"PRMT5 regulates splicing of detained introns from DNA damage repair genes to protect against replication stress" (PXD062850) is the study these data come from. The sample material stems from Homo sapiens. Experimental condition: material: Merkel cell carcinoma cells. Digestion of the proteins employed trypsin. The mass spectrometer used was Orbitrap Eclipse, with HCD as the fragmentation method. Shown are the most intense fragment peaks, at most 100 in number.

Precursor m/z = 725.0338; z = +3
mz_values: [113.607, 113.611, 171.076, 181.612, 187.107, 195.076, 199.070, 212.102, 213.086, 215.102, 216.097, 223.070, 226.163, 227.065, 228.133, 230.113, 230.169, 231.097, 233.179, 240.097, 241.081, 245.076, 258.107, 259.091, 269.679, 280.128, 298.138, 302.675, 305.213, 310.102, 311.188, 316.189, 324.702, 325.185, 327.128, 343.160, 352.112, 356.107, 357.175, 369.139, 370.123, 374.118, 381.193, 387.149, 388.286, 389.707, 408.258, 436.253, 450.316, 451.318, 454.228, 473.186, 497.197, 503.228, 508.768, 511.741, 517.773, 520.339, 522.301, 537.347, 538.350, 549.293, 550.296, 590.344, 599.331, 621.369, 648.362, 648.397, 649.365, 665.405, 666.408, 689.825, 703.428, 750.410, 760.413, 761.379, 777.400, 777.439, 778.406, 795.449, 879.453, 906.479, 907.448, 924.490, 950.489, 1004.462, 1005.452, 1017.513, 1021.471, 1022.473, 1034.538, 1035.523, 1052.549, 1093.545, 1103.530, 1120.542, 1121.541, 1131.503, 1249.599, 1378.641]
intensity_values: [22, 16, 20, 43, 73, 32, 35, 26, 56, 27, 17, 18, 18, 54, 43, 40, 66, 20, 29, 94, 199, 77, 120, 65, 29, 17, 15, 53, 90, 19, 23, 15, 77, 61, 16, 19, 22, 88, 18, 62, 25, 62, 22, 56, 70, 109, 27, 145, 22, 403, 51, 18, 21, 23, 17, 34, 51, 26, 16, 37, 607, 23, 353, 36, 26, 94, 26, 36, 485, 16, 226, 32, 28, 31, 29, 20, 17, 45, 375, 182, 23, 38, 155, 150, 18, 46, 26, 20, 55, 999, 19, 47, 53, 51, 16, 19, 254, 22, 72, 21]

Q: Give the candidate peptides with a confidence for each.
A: [+304.2071]-MNVEEDVQEEQSK[+304.2071] (firm, 99%)

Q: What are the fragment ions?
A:
b6	1022.473
y2	538.350
b3	649.365
y1	451.318
b4	778.406
b2	550.296
b7	1121.541
y3	666.408
internal EE-H2O	241.081
y4	795.449
b5	907.448
y5	924.490
b1	436.253
internal QE	258.107
internal QE-H2O	240.097
a3	621.369
cleaved tag	305.213
internal EED-H2O	356.107
internal ED	245.076
y3-H2O²⁺	324.702
internal DV-CO	187.107
b8	1249.599
internal EE	259.091
internal EED	374.118
internal QEE-H2O	369.139
internal QEE	387.149
internal ED-H2O	227.065
y6	1052.549
a7	1093.545
y6-H2O²⁺	517.773
y6-NH3	1035.523
b6-H2O	1004.462
y4-H2O	777.439
internal VQ	228.133
internal QE-CO	230.113
y5-H2O	906.479
y3-H2O	648.397
a4	750.410
y2²⁺	269.679
a1	408.258
internal DV	215.102
y2-H2O	520.339
b6-NH3	1005.452
a5	879.453
b9	1378.641
b4-NH3	761.379
internal EE-CO	231.097
y6-H2O	1034.538
internal NVE	343.160
y1²⁺	226.163
internal VQE	357.175
internal VEED	473.186
internal QS	216.097
a2	522.301
b7-H2O	1103.530

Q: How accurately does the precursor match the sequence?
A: Computed m/z 725.0361, giving -3.2 ppm error.

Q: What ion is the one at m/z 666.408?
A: The peak at m/z 666.408 is assigned to y3, which represents the last 3 residues (QSK), charge 1+.

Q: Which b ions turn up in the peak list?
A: b1, b2, b3, b4, b5, b6, b7, b8 and b9.